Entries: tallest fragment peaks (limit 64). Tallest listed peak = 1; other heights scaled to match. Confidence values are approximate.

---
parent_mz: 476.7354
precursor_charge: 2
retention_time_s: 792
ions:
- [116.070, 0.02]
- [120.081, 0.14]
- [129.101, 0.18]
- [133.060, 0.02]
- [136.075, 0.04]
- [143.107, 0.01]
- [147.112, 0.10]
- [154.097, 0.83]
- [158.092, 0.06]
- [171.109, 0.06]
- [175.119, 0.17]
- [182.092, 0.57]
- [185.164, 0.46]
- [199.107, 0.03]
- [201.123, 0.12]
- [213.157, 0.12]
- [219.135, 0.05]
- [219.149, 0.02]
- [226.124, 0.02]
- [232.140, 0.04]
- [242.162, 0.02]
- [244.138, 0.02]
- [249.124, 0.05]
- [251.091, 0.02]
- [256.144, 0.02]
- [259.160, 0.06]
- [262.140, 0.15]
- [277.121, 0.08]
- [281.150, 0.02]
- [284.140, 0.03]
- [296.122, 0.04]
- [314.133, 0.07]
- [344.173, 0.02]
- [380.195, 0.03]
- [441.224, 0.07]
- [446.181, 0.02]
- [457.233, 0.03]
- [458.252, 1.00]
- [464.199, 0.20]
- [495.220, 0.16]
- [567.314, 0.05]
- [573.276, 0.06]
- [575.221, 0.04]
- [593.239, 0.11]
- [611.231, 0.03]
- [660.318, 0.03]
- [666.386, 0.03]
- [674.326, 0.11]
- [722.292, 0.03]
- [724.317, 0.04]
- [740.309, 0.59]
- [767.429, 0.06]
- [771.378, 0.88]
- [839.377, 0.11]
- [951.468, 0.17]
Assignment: LVFESDDK [0.99]
Molecular formula: C42H65N9O16; Theoretical neutral mass: 951.4549 Da; Precursor error: +1.4 ppm; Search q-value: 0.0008
Labelled peaks: 120.081 -> F immonium, 129.101 -> y1-H2O, 147.112 -> y1, 185.164 -> a2, 213.157 -> b2, 262.140 -> y2, 446.181 -> y4-H2O, 464.199 -> y4, 575.221 -> y5-H2O, 593.239 -> y5, 722.292 -> y6-H2O, 740.309 -> y6, 839.377 -> y7

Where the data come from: Protease: trypsin.